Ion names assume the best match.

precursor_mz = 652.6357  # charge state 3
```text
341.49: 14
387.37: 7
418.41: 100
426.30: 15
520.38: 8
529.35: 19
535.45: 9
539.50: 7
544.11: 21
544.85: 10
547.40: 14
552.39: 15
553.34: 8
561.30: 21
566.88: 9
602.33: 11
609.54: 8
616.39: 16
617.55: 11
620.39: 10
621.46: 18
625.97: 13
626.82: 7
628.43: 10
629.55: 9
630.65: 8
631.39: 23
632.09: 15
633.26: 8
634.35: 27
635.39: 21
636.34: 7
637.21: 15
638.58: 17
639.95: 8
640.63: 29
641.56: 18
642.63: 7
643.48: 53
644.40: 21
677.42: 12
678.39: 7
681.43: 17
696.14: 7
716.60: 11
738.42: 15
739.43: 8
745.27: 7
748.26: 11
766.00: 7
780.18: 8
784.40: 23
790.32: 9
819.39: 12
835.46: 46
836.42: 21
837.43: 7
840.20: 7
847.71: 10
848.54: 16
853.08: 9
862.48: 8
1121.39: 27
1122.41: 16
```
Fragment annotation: 426.30 [y4]; 681.43 [y7]; 341.49 [y7^2]; 738.42 [y8]; 835.46 [y9]; 418.41 [y9^2]; 566.88 [y12^2]; 790.32 [y16^2]; 696.14 [b6]; 1121.39 [b10]; 561.30 [b10^2]; 638.58 [b12^2]; 766.00 [b15^2]; 552.39 [b10-H2O^2]; 739.43 [y8+i]; 836.42 [y9+i]; 1122.41 [b10+i]
Sequence: M[Oxidation]NDM[Oxidation]GDKPSLPGPSAPGPR
Assignment confidence: confident
Modifications: oxidation on M1 and oxidation on M4
Error: -1.2 ppm
Share of listed intensity explained: 37%
From protein: Poly [ADP-ribose] polymerase (A0A8W8IRG6)
Position in protein: 42-60
Protein's organism: Magallana gigas
Neutral mass: 1954.885 Da
Stretches of unproven order: M1-D3, M4-D6, P8-L10, P13-A15, P16-R19

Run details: The biological material was derived from Magallana gigas. Experimental condition: material: gill mitochondria; extract: phosphoprotein-enriched mitochondrial proteins. Proteins were subjected to digestion with trypsin. MS2 resolution: low (0.5 m/z tolerance).